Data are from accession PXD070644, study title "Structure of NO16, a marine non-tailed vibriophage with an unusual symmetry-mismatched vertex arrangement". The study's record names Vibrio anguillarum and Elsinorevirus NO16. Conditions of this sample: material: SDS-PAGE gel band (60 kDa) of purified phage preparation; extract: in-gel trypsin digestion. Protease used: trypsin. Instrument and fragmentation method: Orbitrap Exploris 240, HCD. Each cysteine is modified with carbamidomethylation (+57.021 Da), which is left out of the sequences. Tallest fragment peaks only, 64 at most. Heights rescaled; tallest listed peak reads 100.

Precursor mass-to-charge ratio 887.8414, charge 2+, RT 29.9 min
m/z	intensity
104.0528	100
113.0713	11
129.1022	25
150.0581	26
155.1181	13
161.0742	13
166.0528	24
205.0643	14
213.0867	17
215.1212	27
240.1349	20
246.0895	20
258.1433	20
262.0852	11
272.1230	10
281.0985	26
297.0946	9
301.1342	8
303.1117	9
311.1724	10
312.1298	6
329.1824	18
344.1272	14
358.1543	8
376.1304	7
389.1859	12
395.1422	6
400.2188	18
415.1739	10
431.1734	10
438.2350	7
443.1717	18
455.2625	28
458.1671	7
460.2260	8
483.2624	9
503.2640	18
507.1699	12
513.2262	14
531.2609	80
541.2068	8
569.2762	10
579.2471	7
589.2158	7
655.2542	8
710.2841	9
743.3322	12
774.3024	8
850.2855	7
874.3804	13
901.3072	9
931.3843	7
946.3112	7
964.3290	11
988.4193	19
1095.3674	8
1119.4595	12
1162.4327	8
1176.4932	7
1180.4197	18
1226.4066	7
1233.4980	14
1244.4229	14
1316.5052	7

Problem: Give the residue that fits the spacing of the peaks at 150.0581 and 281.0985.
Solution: Measured gap 131.0404 versus residue mass 131.0405: a match to methionine (M).

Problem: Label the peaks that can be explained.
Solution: 150.0581 = y1 +M, 281.0985 = y2 +M, 395.1422 = y4 +GG, 901.3072 = y10, 1244.4229 = y13 +PDM, 258.1433 = b2 +KE, 329.1824 = b3 +A, 400.2188 = b4 +A, 531.2609 = b5 +M, 743.3322 = b7 +PD, 874.3804 = b8 +M, 988.4193 = b10 +GG, 1119.4595 = b11 +M, 1176.4932 = b12 +G, 1233.4980 = b13 +G, 1180.4197 = y13-CH4SO, 1226.4066 = y13-H2O, 240.1349 = b2-H2O, 311.1724 = b3-H2O, 710.2841 = b15-H2O++, 503.2640 = a5, 205.0643 = internal-GM[Oxidation], 213.0867 = internal-PD, 246.0895 = internal-MGG, 262.0852 = internal-GGM[Oxidation], 272.1230 = internal-EAA, 303.1117 = internal-GGMG, 344.1272 = internal-MPD, 458.1671 = internal-PDMGG, 104.0528 = immonium M

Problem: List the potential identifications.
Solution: KEAAMPDMGGMGGM[Oxidation]GGMM - strong, 90%

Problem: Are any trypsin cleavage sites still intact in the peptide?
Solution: Missed cleavage count: 1; located after K1.